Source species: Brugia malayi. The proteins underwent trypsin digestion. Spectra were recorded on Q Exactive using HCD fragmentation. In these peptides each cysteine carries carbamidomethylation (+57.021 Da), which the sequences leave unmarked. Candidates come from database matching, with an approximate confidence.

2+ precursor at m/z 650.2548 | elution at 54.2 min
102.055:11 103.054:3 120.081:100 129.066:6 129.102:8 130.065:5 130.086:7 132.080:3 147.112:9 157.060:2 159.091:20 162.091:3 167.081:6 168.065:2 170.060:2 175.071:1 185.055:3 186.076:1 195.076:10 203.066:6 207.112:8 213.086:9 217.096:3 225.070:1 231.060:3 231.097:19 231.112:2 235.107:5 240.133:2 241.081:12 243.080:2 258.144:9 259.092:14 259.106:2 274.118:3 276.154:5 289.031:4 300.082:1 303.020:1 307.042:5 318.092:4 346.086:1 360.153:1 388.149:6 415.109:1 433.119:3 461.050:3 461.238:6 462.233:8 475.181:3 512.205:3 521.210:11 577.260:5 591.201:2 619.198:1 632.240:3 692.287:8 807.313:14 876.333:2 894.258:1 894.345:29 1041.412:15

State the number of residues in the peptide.
10 residues long.

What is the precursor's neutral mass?
1298.495 Da, found by subtracting 1.00728 from the m/z and multiplying the difference by 2.

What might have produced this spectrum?
EEFSDDDWEK
Estimated probability: 99%

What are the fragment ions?
102.06 is a1, 120.08 is F immonium, 129.10 is y1-H2O, 130.09 is y1-NH3, 147.11 is y1, 159.09 is W immonium, 175.07 is int(SD-CO), 185.06 is int(SD-H2O), 203.07 is int(SD), 207.11 is int(FS-CO), 217.10 is int(FS-H2O), 231.06 is int(DD), 231.10 is a2, 235.11 is int(FS), 241.08 is b2-H2O, 258.14 is y2-H2O, 259.09 is b2, 276.15 is y2, 300.08 is int(SDD-H2O), 318.09 is int(SDD), 346.09 is int(DDD), 388.15 is b3-H2O, 433.12 is int(SDDD), 462.23 is y3, 475.18 is b4-H2O, 512.21 is y8-H2O(2+), 521.21 is y8(2+), 577.26 is y4, 692.29 is y5, 807.31 is y6, 876.33 is y7-H2O, 894.35 is y7, 1041.41 is y8

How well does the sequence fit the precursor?
m/z calculated: 650.2542. Resulting error: +0.9 ppm.

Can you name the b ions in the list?
b2.

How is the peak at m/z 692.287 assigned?
m/z 692.287 = y5; the last 5 residues (DDWEK), charge 1+.